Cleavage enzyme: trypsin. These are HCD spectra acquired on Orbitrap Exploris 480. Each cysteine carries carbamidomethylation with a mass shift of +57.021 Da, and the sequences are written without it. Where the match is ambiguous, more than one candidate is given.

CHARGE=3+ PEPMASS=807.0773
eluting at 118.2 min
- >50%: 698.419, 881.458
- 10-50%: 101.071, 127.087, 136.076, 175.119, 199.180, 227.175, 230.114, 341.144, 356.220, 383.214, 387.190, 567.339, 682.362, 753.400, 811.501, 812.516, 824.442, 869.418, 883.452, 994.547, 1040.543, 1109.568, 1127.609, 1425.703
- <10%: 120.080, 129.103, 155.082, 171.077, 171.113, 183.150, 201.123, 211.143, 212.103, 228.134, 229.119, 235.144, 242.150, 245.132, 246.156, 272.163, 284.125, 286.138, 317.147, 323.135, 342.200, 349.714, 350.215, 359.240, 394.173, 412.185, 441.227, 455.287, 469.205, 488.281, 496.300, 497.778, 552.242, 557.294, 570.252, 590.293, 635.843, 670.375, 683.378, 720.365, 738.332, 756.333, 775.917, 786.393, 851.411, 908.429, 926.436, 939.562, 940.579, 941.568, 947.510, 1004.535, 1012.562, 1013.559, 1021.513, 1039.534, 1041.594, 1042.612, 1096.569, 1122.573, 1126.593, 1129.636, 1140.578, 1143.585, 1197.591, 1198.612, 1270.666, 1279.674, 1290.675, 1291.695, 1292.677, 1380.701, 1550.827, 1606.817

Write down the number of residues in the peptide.
Its length is 25 residues.

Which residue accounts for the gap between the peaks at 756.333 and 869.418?
The residue mass of leucine or isoleucine (L/I) is 113.084, which matches the gap of 113.085.

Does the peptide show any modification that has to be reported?
Negative.

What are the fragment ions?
[(881.458, "y9"), (753.400, "y7"), (1109.568, "y11"), (1425.703, "b15"), (682.362, "y6"), (994.547, "y10"), (824.442, "y8"), (567.339, "y5"), (383.214, "y3"), (175.119, "y1"), (341.144, "b4"), (869.418, "b9"), (387.190, "internal TGLD"), (127.087, "a2"), (230.114, "internal AGT"), (1197.591, "b13"), (286.138, "internal GLD"), (1039.534, "b11"), (155.082, "b2"), (926.436, "b10"), (851.411, "b9-H2O"), (201.123, "internal LD-CO"), (1279.674, "y13"), (441.227, "y9^2"), (497.778, "y10^2"), (212.103, "b3"), (552.242, "b7-H2O"), (1021.513, "b11-H2O"), (1140.578, "b12"), (246.156, "y2"), (284.125, "internal PGE"), (171.113, "internal LG"), (412.185, "b5"), (1550.827, "y16"), (496.300, "y4"), (242.150, "internal IGA"), (908.429, "b10-H2O"), (738.332, "b8-H2O"), (229.119, "internal LD"), (323.135, "b4-H2O"), (775.917, "y16^2"), (570.252, "b7"), (1004.535, "y20^2"), (1122.573, "b12-H2O"), (342.200, "internal LDI"), (1292.677, "b14-H2O"), (756.333, "b8"), (469.205, "b6"), (394.173, "b5-H2O"), (272.163, "internal GLT")]

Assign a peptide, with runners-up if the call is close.
GPGEAGTWLGLTGLDIGAADAIHAR, probability 90%
Another precursor seems to contribute: LLEVVEKAEDYSTQIPLELAR, 3+, precursor 806.10. Ions: b2 227.175, b3 356.220, y3 359.240, b4 455.287, y4 488.281, y6 698.419, y7 811.501, y8 939.562, b10 1126.593